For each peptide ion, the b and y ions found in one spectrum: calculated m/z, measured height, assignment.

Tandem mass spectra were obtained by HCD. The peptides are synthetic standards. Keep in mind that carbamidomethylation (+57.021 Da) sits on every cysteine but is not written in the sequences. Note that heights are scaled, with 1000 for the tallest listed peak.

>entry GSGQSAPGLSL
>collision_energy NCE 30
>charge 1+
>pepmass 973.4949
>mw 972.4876
"ProductMz","intensity","annotation"
"219.134","30","y2"
"330.141","20","b4"
"332.218","30","y3"
"389.239","20","y4"
"486.292","1000","y5"
"488.210","50","b6"
"557.329","90","y6"
"755.368","60","b9"
"842.400","10","b10"

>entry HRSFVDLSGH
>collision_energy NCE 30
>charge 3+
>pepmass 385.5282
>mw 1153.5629
"ProductMz","intensity","annotation"
"147.587","90","b2²⁺"
"156.077","1000","y1"
"191.103","180","b3²⁺"
"207.111","40","y4²⁺"
"213.098","400","y2"
"264.638","360","b4²⁺"
"294.167","80","b2"
"300.130","510","y3"
"314.172","180","b5²⁺"
"371.685","840","b6²⁺"
"381.199","90","b3"
"413.214","220","y4"
"428.227","70","b7²⁺"
"471.743","20","b8²⁺"
"509.259","70","y9²⁺"
"528.268","690","b4"
"627.336","90","b5"
"742.363","380","b6"
"855.447","30","b7"

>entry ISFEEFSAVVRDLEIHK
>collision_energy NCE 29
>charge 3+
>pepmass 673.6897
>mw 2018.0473
"ProductMz","intensity","annotation"
"147.113","60","y1"
"201.123","300","b2"
"284.172","140","y2"
"348.192","10","b3"
"397.256","60","y3"
"455.759","10","y7²⁺"
"477.234","30","b4"
"505.293","10","y8²⁺"
"526.298","20","y4"
"554.827","10","y9²⁺"
"590.346","50","y10²⁺"
"606.277","20","b5"
"633.862","170","y11²⁺"
"639.382","50","y5"
"707.396","360","y12²⁺"
"754.409","20","y6"
"771.917","560","y13²⁺"
"836.439","590","y14²⁺"
"909.973","840","y15²⁺"
"936.978","20","b16²⁺"
"953.489","1000","y16²⁺"
"1009.579","10","y8"
"1108.647","20","y9"
"1266.716","20","y11"
"1622.806","40","b14"

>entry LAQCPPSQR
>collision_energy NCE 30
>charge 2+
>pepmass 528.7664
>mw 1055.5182
"ProductMz","intensity","annotation"
"175.119","30","y1"
"185.128","120","b2"
"292.661","180","y5²⁺"
"313.187","150","b3"
"372.677","50","y6²⁺"
"390.210","10","y3"
"436.706","80","y7²⁺"
"473.218","70","b4"
"487.262","110","y4"
"584.315","1000","y5"
"744.346","410","y6"
"872.404","150","y7"
"943.441","60","y8"

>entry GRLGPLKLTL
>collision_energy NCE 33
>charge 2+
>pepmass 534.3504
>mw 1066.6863
"ProductMz","intensity","annotation"
"132.102","60","y1"
"214.130","50","b2"
"233.150","520","y2"
"241.148","30","b5²⁺"
"297.690","20","b6²⁺"
"327.214","30","b3"
"346.234","50","y3"
"361.737","80","b7²⁺"
"384.235","60","b4"
"418.279","770","b8²⁺"
"468.803","450","b9²⁺"
"474.329","60","y4"
"481.288","30","b5"
"594.372","940","b6"
"722.467","1000","b7"
"741.487","20","y7"
"835.551","330","b8"
"854.571","10","y8"
"936.599","20","b9"